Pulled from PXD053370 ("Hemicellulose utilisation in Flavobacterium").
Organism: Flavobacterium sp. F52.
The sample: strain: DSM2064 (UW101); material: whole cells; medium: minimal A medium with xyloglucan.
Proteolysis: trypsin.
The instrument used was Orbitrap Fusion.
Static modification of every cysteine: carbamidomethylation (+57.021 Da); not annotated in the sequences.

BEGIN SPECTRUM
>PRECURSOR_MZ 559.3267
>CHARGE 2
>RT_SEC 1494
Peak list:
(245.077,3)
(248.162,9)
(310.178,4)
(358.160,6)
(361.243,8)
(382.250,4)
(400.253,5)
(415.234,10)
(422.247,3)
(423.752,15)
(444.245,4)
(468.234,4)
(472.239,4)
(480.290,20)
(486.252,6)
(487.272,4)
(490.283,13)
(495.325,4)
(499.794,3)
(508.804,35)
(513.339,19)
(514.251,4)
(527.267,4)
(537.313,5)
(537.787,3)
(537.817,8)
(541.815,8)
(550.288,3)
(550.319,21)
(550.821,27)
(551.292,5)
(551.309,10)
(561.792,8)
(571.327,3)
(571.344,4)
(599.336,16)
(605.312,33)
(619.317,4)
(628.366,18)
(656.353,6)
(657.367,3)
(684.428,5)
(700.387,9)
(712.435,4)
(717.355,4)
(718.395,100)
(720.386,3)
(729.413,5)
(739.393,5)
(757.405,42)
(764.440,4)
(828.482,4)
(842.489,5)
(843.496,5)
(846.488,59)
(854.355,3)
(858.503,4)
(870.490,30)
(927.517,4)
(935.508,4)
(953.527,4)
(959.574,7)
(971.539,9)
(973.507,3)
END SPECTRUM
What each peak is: y6 (718.395), y7 (846.488), b7 (757.405), y9^2 (508.804), y5 (605.312), b8 (870.490), p-H2O^2 M+1 (550.821), p-H2O^2 (550.319), y8^2 (480.290), b5 (513.339), b6 (628.366), y7^2 (423.752), y4 (490.283), y7-NH3^2 (415.234), y2 (248.162), b9 (971.539), y6-H2O (700.387), y3 (361.243), y8 (959.574), LDE internal (358.160), KLDE internal (486.252), b7-H2O (739.393), a7 (729.413), b4 (400.253), b5-H2O (495.325), b9-H2O (953.527), y7-H2O (828.482), y9-H2O^2 (499.794), DE internal (245.077)
Top hit: TGLKLDELTK [99%]
Mods: none; Molecular formula: C49H88N12O17; Error: -0.2 ppm; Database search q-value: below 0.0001; Neutral mass: 1116.639 Da; Order not shown by the fragments: none